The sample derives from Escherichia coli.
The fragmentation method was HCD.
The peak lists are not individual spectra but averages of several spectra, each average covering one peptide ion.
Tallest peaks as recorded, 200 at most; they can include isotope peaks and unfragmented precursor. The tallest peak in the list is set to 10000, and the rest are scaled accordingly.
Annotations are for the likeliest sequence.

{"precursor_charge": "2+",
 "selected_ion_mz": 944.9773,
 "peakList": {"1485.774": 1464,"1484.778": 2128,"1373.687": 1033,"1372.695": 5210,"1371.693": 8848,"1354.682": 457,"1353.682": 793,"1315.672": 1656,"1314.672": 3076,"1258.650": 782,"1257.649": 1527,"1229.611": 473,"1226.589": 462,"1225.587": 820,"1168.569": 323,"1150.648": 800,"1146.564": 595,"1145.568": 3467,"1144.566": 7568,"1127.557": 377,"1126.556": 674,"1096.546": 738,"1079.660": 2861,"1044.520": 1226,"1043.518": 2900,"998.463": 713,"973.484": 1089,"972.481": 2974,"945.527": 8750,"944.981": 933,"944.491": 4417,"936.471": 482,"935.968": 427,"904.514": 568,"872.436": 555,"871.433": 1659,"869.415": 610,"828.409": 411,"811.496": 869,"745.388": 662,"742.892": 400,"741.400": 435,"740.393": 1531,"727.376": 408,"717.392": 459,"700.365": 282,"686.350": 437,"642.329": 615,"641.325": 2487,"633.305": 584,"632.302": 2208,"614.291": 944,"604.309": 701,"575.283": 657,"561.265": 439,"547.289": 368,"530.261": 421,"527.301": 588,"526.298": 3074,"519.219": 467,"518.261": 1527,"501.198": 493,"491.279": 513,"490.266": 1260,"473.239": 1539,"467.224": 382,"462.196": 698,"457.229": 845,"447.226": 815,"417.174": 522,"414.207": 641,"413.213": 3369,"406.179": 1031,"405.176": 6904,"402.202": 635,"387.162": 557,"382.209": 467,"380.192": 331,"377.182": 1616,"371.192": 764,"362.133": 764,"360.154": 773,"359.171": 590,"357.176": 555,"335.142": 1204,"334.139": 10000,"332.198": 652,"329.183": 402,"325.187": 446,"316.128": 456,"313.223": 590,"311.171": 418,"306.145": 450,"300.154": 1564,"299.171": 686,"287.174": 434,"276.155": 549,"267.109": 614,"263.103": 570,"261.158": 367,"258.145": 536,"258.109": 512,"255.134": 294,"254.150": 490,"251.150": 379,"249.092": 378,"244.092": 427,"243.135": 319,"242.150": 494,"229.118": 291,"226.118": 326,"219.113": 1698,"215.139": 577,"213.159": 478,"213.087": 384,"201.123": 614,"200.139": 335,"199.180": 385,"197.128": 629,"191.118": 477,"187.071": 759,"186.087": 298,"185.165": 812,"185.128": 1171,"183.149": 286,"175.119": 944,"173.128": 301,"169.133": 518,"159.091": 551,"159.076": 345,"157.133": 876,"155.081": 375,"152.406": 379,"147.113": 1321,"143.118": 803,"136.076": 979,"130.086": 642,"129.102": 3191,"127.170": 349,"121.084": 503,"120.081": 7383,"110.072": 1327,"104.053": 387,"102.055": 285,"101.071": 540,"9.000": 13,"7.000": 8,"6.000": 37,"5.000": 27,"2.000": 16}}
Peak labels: 147.113 [y1 +K], 276.155 [y2 +E], 413.213 [y3 +H], 526.298 [y4 +L], 641.325 [y5 +D], 740.393 [y6 +V], 871.433 [y7 +M], 972.481 [y8 +T], 1043.518 [y9 +A], 1144.566 [y10 +T], 1257.649 [y11 +I], 1314.672 [y12 +G], 1371.693 [y13 +G], 686.350 [y13 2+], 1484.778 [y14 +L], 742.892 [y14 2+], 187.071 [b2 +AD], 334.139 [b3 +F], 405.176 [b4 +A], 518.261 [b5 +L], 575.283 [b6 +G], 632.302 [b7 +G], 745.388 [b8 +I], 129.102 [y1-H2O], 130.086 [y1-NH3], 258.145 [y2-H2O], 1126.556 [y10-H2O], 1353.682 [y13-H2O], 316.128 [b3-H2O], 387.162 [b4-H2O], 614.291 [b7-H2O], 727.376 [b8-H2O], 159.076 [a2], 306.145 [a3], 377.182 [a4], 490.266 [a5], 547.289 [a6], 604.309 [a7], 717.392 [a8], 935.968 [prec-H2O 2+], 944.981 [prec 2+], 157.133 [AL-CO internal], 185.128 [AL internal], 191.118 [FA-CO internal], 197.128 [IT-H2O internal], 201.123 [DL-CO internal], 215.139 [IT internal], 219.113 [FA internal], 229.118 [DL internal], 242.150 [ALG internal], 251.150 [LH internal], 263.103 [DF internal], 267.109 [HE internal], 299.171 [ALGG internal], 329.183 [GGIT internal], 332.198 [FAL internal], 380.192 [LHE internal], 447.226 [DFAL internal], 102.055 [imm. E], 104.053 [imm. M], 110.072 [imm. H], 120.081 [imm. F], 121.084 [imm. F 13C], 335.142 [b3 13C], 406.179 [b4 13C], 527.301 [y4 13C], 633.305 [b7 13C], 642.329 [y5 13C], 741.400 [y6 13C], 872.436 [y7 13C], 936.471 [prec-H2O 2+ 13C], 973.484 [y8 13C], 1044.520 [y9 13C], 1127.557 [y10-H2O 13C], 1145.568 [y10 13C], 1146.564 [y10 13C2], 1258.650 [y11 13C], 1315.672 [y12 13C], 1354.682 [y13-H2O 13C], 1372.695 [y13 13C], 1373.687 [y13 13C2], 1485.774 [y14 13C]
What it could be: {"ADFALGGITATMVDLHEK": "99%"}
Modified residues: none
Chemical formula: C83H133N21O27S
Monoisotopic mass: 1887.9400 Da
Residues whose order the peaks leave open: A1-D2